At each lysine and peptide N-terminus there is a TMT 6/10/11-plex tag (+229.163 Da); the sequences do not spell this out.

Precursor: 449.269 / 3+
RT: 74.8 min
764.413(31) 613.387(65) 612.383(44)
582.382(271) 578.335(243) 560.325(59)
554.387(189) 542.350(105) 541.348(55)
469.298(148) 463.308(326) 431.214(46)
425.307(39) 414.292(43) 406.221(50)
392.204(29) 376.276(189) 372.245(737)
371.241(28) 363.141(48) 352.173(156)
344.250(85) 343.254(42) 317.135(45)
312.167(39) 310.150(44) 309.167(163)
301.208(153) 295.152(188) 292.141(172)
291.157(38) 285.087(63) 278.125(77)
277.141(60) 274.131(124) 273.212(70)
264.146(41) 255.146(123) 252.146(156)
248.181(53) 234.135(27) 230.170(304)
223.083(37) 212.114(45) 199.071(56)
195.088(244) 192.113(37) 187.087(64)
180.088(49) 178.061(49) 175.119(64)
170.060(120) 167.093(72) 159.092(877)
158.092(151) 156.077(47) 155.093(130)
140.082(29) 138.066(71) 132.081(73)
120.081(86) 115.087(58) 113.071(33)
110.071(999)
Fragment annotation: 376.276 is y1 +K | 463.308 is y2 +S | 578.335 is y3 +D | 764.413 is y4 +W | 301.208 is b1 +A | 372.245 is b2 +A | 469.298 is b3 +P | 582.382 is b4 +L | 560.325 is y3-H2O | 273.212 is a1 | 344.250 is a2 | 554.387 is a4 | 159.092 is imm. W | 230.170 is cleaved tag
Sequence: AAPLWDSK, 99%
Modified residues: only the fixed ones
Chemical formula: C57[13C]8H102N12[15N]2O16
Theoretical neutral mass: 1344.7807 Da
Matched intensity: 44%

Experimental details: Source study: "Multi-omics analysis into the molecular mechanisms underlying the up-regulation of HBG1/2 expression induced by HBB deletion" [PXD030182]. Species sampled: Homo sapiens. Sample details: strain: HUDEP2; material: cells; mixed conditions: wild type and HBB knockout. Enzyme used for proteolysis: trypsin. Note that the data were acquired on LTQ Orbitrap with HCD fragmentation.